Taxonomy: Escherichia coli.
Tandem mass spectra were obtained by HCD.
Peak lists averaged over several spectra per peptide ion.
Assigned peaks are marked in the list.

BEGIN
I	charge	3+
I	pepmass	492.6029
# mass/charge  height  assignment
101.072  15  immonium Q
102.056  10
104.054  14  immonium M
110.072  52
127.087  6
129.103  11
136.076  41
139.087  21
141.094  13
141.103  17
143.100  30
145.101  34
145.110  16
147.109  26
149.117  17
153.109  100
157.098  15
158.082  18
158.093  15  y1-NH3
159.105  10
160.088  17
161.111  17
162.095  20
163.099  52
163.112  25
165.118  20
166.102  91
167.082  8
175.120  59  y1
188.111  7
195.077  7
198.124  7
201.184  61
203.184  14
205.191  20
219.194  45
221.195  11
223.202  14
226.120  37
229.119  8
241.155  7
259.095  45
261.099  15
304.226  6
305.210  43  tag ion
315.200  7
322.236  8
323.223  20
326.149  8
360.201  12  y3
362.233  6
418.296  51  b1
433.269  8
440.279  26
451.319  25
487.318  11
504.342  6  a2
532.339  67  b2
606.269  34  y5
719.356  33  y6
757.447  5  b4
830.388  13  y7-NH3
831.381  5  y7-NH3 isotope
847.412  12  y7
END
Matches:
1) [+304.2054]-LNPQIDMGQR | almost certain
Mods: an iTRAQ 8-plex tag on the N-terminus
Molecular formula: C55[13C]7H106N19[15N]O19S
Protein match: Chromosome partition protein MukB (mukB, P22523)
Protein positions: 1319-1328